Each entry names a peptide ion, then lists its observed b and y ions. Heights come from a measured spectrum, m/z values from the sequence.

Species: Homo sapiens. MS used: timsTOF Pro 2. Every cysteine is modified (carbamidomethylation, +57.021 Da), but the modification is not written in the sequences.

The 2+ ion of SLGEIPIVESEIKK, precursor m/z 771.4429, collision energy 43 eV
• (1042.6143 100) = y9
• (387.1874 45) = b4
• (500.2715 37) = b5
• (201.1234 28) = b2
• (258.1448 19) = b3
• (945.5615 16) = y8
• (517.3344 16) = y4
• (604.3665 16) = y5
• (832.4775 16) = y7
• (938.5193 14) = b9
• (388.2918 12) = y3
• (1267.6780 12) = b12
• (733.4091 12) = y6
• (1284.7410 11) = y11
• (1155.6984 8) = y10
• (597.3243 2) = b6
• (1341.7625 2) = y12

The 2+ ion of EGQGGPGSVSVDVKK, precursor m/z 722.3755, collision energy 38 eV
• (1070.4749 100) = b12
• (675.4036 99) = y6
• (918.5255 83) = y9
• (588.3715 77) = y5
• (769.3475 69) = b9
• (861.5040 69) = y8
• (774.4720 61) = y7
• (856.3795 60) = b10
• (489.3031 51) = y4
• (1072.5997 49) = y11
• (1015.5782 16) = y10
• (670.2791 12) = b8
• (1129.6212 12) = y12

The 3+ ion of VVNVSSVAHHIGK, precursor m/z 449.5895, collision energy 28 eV
• (935.5057 100) = y9
• (574.8122 97) = y11^2+
• (468.2565 83) = y9^2+
• (1030.5428 70) = b10
• (199.1441 63) = b2
• (662.3733 49) = y6
• (761.4417 48) = y7
• (591.3362 45) = y5
• (848.4737 35) = y8
• (1034.5741 35) = y10
• (313.1870 34) = b3
• (517.7907 31) = y10^2+
• (624.3464 27) = y12^2+
• (454.2773 18) = y4

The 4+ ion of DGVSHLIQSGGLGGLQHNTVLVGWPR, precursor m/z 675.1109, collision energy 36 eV
• (823.9599 100) = y15^2+
• (727.4250 98) = y6
• (850.4418 82) = b8
• (994.4952 81) = b10
• (738.9072 77) = y13^2+
• (515.2725 75) = y4
• (710.3964 73) = y12^2+
• (458.2510 72) = y3
• (526.2620 71) = b11^2+
• (272.1717 70) = y2
• (760.3968 66) = b16^2+
• (1042.5479 62) = b21^2+
• (852.4706 60) = y16^2+
• (609.2991 59) = b6
• (937.4738 59) = b9
• (722.3832 58) = b7
• (589.8251 52) = y10^2+
• (767.4178 49) = y14^2+
• (496.2150 45) = b5
• (614.3409 42) = y5
• (927.5411 39) = y8
• (1178.6429 30) = y10
• (880.9814 28) = y17^2+
• (1051.5167 26) = b11
• (1041.5840 23) = y9
• (826.4934 22) = y7
• (924.4974 18) = y18^2+
• (936.4716 8) = b19^2+

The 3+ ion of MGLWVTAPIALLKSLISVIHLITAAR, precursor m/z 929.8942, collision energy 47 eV
• (1101.1908 100) = y21^2+
• (1015.1484 97) = y19^2+
• (1193.7365 46) = y11
• (759.3858 40) = b7
• (1150.7251 33) = y22^2+
• (1050.6670 30) = y20^2+
• (488.2326 27) = b4

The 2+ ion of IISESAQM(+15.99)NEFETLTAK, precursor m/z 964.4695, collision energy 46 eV
• (319.1976 100) = y3
• (533.3293 76) = y5
• (432.2816 68) = y4
• (729.3777 62) = b7
• (443.2500 54) = b4
• (809.4404 52) = y7
• (1266.5671 47) = b11
• (938.4829 38) = y8
• (1485.6890 36) = y13
• (601.3192 33) = b6
• (1327.6199 33) = y11
• (662.3719 32) = y6
• (1052.5259 24) = y9
• (876.4131 22) = b8
• (1398.6570 20) = y12
• (1199.5613 15) = y10
• (1496.6573 7) = b13

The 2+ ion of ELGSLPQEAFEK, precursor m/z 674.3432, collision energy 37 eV
• (848.4149 100) = y7
• (961.4989 81) = y8
• (387.1874 80) = b4
• (423.2238 78) = y3
• (751.3621 64) = y6
• (500.2715 57) = b5
• (623.3035 53) = y5
• (494.2609 48) = y4
• (1048.5310 40) = y9
• (1105.5524 35) = y10

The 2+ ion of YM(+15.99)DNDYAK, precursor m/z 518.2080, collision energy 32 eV
• (872.3455 100) = y7
• (725.3101 90) = y6
• (655.2028 69) = b5
• (496.2402 43) = y4
• (610.2831 42) = y5
• (381.2133 31) = y3

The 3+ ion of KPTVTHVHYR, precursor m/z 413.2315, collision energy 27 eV
• (475.2412 100) = y3
• (555.2961 95) = y9^2+
• (812.4162 77) = y6
• (506.7698 69) = y8^2+
• (664.3777 64) = b6
• (356.1879 59) = y5^2+
• (287.6584 53) = y4^2+
• (456.2459 47) = y7^2+
• (338.1823 41) = y2
• (527.3188 36) = b5
• (574.3096 34) = y4
• (911.4846 29) = y7
• (406.7117 28) = y6^2+
• (711.3685 28) = y5
• (426.2711 27) = b4
• (1012.5323 22) = y8

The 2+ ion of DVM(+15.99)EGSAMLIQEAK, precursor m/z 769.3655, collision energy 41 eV
• (588.3351 100) = y5
• (837.3117 88) = b8
• (990.5289 87) = y9
• (701.4192 83) = y6
• (1323.6283 73) = y12
• (347.1925 70) = y3
• (903.4968 69) = y8
• (475.2511 68) = y4
• (1047.5503 65) = y10
• (362.1380 62) = b3
• (1176.5929 59) = y11
• (832.4597 53) = y7
• (950.3958 47) = b9

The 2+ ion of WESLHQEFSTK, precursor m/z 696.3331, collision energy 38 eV
• (1076.5371 100) = y9
• (611.3035 92) = y5
• (739.3621 83) = y6
• (403.1612 80) = b3
• (1057.4738 75) = b8
• (482.2609 60) = y4
• (653.3042 55) = b5
• (876.4210 32) = y7